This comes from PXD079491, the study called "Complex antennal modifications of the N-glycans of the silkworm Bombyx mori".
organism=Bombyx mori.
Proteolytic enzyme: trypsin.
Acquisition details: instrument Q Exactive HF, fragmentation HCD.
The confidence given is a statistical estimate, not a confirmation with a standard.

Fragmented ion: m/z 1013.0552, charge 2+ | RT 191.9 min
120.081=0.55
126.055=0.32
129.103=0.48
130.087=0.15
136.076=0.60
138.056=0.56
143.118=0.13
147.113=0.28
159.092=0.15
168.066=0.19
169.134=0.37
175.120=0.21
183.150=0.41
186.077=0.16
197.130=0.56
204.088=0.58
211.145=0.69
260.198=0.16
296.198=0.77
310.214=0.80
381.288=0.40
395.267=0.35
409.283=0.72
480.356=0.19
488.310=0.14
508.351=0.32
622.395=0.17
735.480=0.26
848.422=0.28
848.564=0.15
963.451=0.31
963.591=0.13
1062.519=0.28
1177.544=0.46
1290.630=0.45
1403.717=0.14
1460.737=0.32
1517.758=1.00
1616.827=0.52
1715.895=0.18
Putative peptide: LPVVVGGLLDVDC(cam)AEDIIK, 0.99
Intensity explained: 77%
Protein match: Clathrin heavy chain (100233163, B7XFU6)
Protein positions: 818-836
Precursor neutral mass: 2024.096 Da
Annotated peaks: 129.103 (y1-H2O), 130.087 (y1-NH3), 147.113 (y1), 169.134 (internal-PV-CO), 183.150 (a2), 197.130 (internal-PV), 211.145 (b2), 260.198 (y2), 296.198 (internal-PVV), 310.214 (b3), 381.288 (a4), 395.267 (internal-PVVV), 409.283 (b4), 480.356 (a5), 488.310 (y4), 508.351 (b5), 622.395 (b7), 735.480 (b8), 848.422 (y7), 848.564 (b9), 963.451 (y8), 963.591 (b10), 1062.519 (y9), 1177.544 (y10), 1290.630 (y11), 1403.717 (y12), 1460.737 (y13), 1517.758 (y14), 1616.827 (y15), 1715.895 (y16)